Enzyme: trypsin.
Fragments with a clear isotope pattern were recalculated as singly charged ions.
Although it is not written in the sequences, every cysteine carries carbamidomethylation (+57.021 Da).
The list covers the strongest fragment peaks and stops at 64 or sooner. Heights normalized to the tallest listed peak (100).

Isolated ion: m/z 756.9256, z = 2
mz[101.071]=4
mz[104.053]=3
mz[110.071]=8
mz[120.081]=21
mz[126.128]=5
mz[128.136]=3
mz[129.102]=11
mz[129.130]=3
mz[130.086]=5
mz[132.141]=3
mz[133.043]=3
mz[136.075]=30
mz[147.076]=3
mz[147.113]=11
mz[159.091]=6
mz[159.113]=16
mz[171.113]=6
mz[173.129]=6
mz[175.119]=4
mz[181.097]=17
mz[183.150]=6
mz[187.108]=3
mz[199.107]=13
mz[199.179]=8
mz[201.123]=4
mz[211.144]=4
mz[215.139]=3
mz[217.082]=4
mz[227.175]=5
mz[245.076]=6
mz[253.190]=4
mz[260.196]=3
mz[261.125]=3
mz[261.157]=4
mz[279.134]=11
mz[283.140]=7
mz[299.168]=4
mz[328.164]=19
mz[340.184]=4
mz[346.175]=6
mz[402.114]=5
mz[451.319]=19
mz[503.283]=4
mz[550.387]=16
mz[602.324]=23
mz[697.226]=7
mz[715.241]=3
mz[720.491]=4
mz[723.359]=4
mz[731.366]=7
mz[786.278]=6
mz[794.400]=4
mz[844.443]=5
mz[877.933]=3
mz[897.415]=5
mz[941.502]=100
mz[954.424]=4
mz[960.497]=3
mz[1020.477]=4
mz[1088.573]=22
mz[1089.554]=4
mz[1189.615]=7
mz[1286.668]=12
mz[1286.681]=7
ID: LLPTFPLEPTAASR [99%]
PTMs: none
Calculated monoisotopic mass: 1511.8348 Da
Cleavages seen: 8 of 13
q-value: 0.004
Measured neutral mass: 1511.837 Da
Assigned peaks:
120.081: F immonium
175.119: y1
199.179: a2
227.175: b2
328.164: int PTF-H2O
340.184: int PLE
346.175: int PTF
602.324: y6
731.366: y7
844.443: y8
941.502: y9
1088.573: y10
1189.615: y11
1286.668: y12